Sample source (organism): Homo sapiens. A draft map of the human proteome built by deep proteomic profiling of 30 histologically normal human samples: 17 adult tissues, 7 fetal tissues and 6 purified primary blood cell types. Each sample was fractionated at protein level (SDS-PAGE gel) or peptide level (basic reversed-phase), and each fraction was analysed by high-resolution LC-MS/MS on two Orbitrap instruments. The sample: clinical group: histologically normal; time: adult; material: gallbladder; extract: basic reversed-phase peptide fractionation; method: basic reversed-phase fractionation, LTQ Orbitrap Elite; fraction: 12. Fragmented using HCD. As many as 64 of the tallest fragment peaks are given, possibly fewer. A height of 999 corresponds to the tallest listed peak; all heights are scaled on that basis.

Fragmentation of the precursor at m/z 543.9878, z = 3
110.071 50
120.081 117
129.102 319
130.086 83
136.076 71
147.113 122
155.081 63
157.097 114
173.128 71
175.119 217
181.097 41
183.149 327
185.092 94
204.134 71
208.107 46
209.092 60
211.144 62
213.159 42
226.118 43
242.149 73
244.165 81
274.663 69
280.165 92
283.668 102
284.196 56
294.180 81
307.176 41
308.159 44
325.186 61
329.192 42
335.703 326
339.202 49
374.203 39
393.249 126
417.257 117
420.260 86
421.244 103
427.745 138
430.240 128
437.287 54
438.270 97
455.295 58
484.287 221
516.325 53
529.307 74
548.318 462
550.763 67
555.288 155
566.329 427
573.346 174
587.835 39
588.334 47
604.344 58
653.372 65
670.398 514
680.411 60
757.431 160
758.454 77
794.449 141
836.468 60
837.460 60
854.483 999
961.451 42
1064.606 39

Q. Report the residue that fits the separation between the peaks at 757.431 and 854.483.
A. The match is proline (P): gap 97.052, residue mass 97.053.

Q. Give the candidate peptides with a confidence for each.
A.
1) QPVLQPLPSPGVGGKR: very strong, 99%

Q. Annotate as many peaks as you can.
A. y1 at 175.119; y4 at 417.257; y5 at 516.325; y6 at 573.346; y7 at 670.398; y7^2 at 335.703; y8 at 757.431; y9 at 854.483; y9^2 at 427.745; y10^2 at 484.287; b2 at 226.118; b3 at 325.186; b4 at 438.270; b5 at 566.329; y7-NH3 at 653.372; y9-H2O at 836.468; y9-NH3 at 837.460; y12-H2O^2 at 587.835; y12-NH3^2 at 588.334; b2-H2O at 208.107; b2-NH3 at 209.092; b3-H2O at 307.176; b3-NH3 at 308.159; b4-H2O at 420.260; b4-NH3 at 421.244; b5-H2O at 548.318; b7-H2O at 758.454; int(GV-CO) at 129.102; int(PG) at 155.081; int(GV) at 157.097; int(PL-CO) at 183.149; int(PS) at 185.092; int(PL) at 211.144; int(VL) at 213.159; int(LQ) at 242.149; int(LQP) at 339.202

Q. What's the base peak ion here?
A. Identity of m/z 854.483: y9 - the last 9 residues (PSPGVGGKR), charge 1+.